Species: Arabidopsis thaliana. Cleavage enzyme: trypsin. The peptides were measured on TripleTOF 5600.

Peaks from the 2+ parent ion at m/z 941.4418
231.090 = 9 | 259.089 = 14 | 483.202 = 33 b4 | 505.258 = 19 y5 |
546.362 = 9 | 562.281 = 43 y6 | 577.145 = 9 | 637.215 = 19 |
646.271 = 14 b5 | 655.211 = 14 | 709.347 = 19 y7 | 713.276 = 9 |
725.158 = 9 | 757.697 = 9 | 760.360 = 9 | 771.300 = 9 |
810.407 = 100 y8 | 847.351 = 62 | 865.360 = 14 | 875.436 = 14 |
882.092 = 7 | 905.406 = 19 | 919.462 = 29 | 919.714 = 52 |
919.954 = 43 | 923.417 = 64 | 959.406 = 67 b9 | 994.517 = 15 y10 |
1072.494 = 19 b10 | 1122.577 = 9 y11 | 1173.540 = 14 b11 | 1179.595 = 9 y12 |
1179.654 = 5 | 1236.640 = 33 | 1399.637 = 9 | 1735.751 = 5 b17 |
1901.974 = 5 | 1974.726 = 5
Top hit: [-17.0265]-QIEEYGGQAITFGGDVSK, 90%
PTMs: cyclisation to pyroglutamate on the N-terminus; Theoretical neutral mass: 1880.8792 Da; Error: -5.4 ppm; Cleavages seen: 11 of 17; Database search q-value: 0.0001; Precursor neutral mass: 1880.869 Da